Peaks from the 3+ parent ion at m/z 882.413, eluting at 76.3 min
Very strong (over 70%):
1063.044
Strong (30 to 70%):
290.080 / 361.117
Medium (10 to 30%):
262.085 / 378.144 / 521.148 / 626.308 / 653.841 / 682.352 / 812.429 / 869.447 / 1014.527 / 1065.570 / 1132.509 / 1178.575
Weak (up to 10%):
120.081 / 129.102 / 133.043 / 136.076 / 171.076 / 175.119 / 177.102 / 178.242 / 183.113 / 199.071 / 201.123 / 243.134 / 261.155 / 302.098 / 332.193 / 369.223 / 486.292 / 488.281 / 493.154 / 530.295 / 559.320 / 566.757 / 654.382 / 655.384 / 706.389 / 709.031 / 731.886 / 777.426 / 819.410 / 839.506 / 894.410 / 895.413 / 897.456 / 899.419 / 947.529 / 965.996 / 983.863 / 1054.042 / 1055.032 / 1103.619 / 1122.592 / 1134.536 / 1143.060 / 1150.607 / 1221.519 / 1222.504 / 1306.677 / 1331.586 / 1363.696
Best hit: C[Carbamidomethyl]EAC[Carbamidomethyl]PPGYSGPTHQGVGLAFAK[Formyl]ANK (very likely)
Modified residues: carbamidomethylation on C1, carbamidomethylation on C4 and formylation on K22 | Formula: C114H173N33O36S2 | Monoisotopic mass: 2644.2162 Da | Matched intensity: 51% | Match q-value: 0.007 | Source protein: Cartilage oligomeric matrix protein (COMP, P49747) | Protein's organism: Homo sapiens | Measured neutral mass: 2644.217 Da | Order not fixed by the main ion series: C1-E2, G7-S9, G10-Q14, G15-V16, G17-L18, N24-K25
Identified fragments:
immonium F	120.081
y(1)-18	129.102
a(1)	133.043
immonium Y	136.076
y(2)	261.155
a(2)	262.085
b(2)	290.080
y(3)	332.193
b(3)	361.117
y(4)	488.281
a(4)	493.154
b(4)	521.148
y(5)	559.320
y(6)	706.389
y(7)	777.426
y(16)(2+)	812.429
y(9)	947.529
y(19)(2+)	965.996
y(21)-18(2+)	1054.042
y(21)(2+)	1063.044
y(11)	1103.619
y(22)-17(2+)	1134.536
y(22)(2+)	1143.060
y(23)(2+)	1178.575

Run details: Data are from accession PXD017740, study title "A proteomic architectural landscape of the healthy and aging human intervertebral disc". The sample derives from Homo sapiens. Pulverised disc tissue extracted with 4M GuHCl, ethanol precipitated, reduced/alkylated, trypsin/LysC digested, high-pH reversed-phase fractionated into 4 fractions; nanoLC C18 50 cm, Orbitrap Fusion Lumos, positive DDA, HCD, label-free MaxQuant LFQ. Sample conditions: material: intervertebral disc; extract: 4M guanidine hydrochloride extract, tryptic peptides; fraction: high pH reversed-phase fraction 2. Proteolytic enzyme: trypsin. Acquired on Orbitrap Fusion Lumos with HCD.